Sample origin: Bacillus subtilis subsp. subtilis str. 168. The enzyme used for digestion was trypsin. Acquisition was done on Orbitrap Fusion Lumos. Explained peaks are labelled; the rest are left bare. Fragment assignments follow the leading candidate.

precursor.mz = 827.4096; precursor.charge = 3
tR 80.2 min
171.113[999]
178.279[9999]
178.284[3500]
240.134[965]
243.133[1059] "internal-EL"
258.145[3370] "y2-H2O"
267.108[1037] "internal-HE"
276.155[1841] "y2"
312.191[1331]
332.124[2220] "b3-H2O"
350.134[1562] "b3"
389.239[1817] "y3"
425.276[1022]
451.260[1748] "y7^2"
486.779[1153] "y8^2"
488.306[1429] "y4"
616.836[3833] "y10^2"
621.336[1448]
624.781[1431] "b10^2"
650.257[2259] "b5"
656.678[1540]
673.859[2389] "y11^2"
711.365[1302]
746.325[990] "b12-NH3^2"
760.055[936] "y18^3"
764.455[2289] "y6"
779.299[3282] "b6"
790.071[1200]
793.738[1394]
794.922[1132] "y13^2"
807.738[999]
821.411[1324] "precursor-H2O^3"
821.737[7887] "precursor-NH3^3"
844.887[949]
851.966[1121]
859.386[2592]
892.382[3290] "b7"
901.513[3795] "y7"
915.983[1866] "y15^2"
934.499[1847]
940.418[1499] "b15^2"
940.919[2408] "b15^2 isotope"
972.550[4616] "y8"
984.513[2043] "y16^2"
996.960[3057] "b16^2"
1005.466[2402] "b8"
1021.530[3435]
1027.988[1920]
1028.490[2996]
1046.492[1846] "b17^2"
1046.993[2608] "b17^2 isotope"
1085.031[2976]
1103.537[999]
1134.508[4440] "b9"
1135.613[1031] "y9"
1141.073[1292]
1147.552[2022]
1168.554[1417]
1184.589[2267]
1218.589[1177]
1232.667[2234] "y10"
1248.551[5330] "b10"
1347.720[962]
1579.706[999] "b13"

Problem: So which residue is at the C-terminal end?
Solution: It is lysine (K).

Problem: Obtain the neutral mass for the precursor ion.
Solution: Multiplying (m/z − 1.00728) by 3 gives a neutral mass of 2479.207 Da.

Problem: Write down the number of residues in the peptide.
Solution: 20 residues long.

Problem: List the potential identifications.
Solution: DSFYHELLENPYAHYLVIEK
Probability correct: 0.99